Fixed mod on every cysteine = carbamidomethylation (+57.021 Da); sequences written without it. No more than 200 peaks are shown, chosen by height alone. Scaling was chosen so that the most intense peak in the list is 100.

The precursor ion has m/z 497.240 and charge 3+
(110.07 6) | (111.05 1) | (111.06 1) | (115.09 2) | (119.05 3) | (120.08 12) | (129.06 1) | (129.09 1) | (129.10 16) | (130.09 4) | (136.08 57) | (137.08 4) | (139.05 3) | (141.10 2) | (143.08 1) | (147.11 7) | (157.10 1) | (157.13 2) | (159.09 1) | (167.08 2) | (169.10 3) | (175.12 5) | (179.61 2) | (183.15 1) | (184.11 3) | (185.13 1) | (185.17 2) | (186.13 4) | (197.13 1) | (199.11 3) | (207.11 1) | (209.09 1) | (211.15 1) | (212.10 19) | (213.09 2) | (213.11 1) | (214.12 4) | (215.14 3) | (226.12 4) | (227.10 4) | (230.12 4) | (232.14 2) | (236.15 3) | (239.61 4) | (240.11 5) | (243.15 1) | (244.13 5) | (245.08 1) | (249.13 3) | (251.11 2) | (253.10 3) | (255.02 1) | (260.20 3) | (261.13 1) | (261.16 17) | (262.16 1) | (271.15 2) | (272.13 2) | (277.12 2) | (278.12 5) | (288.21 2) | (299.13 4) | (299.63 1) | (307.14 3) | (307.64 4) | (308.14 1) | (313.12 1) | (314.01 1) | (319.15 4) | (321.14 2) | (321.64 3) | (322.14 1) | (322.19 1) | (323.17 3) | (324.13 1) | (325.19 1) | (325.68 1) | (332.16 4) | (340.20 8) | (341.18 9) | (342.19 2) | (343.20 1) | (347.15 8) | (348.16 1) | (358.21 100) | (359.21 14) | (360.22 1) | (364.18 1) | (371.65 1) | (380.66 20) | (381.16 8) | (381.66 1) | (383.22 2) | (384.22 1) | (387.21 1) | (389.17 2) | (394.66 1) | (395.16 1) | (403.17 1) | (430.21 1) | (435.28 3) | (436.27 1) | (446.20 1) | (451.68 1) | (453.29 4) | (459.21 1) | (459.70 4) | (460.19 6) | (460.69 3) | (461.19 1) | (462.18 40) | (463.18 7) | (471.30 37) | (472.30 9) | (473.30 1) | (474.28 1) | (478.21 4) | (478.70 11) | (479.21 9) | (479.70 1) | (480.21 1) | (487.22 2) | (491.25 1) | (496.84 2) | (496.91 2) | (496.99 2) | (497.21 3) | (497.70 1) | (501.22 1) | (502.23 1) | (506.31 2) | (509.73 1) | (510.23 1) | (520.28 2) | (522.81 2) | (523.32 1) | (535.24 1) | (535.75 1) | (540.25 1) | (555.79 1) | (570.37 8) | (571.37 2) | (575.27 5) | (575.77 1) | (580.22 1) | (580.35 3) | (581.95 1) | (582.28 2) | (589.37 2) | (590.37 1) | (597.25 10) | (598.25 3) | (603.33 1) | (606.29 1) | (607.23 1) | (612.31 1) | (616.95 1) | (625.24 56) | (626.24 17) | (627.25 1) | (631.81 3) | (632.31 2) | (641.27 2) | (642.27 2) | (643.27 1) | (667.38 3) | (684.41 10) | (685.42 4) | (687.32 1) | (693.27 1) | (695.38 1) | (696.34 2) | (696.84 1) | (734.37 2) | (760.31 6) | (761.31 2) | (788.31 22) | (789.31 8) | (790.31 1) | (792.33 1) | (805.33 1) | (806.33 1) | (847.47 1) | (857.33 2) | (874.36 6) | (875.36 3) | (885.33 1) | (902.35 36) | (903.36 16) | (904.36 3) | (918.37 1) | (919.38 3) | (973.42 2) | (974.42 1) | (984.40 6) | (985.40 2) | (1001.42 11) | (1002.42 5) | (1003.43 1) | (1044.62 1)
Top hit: (ac)-GGAHDYYNVLPNK
Conf.: 99%
Competing matches: none
Calculated monoisotopic mass: 1488.6997 Da
Neutral mass: 1488.698 Da
Fragment matches:
imm H	110.07
y1-H2O	129.10
y1-NH3	130.09
imm Y	136.08
imm Y 13C	137.08
b2-H2O	139.05
y1	147.11
y3 2+	179.61
int. LP-CO	183.15
int. PN-CO	184.11
int. NV-CO	186.13
int. LP	211.15
int. PN	212.10
int. PN 13C	213.11
int. NV	214.12
y4 2+	236.15
y2-H2O	243.15
y2-NH3	244.13
int. HD	253.10
y2	261.16
y2 13C	262.16
int. YN	278.12
b6-H2O 2+	313.12
int. AHD	324.13
int. LPN	325.19
y3-H2O	340.20
y3-NH3	341.18
y3-NH3 13C	342.19
b4-H2O	347.15
y3	358.21
y3 13C	359.21
y3 13C2	360.22
b7-H2O 2+	394.66
b7-H2O 2+ 13C	395.16
b8-H2O 2+	451.68
y4-H2O	453.29
b5-H2O	462.18
b5-H2O 13C	463.18
y4	471.30
y4 13C	472.30
y4 13C2	473.30
p-H2O 3+	491.25
int. YYNV	540.25
y5	570.37
y5 13C	571.37
b11-H2O 2+	606.29
b6-H2O	625.24
b6-H2O 13C	626.24
b6-H2O 13C2	627.25
y10 2+	631.81
y10 2+ 13C	632.31
y6-NH3	667.38
y6	684.41
y6 13C	685.42
b7-H2O	788.31
b7-H2O 13C	789.31
y7	847.47
b8-H2O	902.35
b8-H2O 13C	903.36
b8-H2O 13C2	904.36
b9-H2O	1001.42
b9-H2O 13C	1002.42
b9-H2O 13C2	1003.43

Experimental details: The sample material stems from Homo sapiens. enzyme=trypsin. Fragmented by HCD.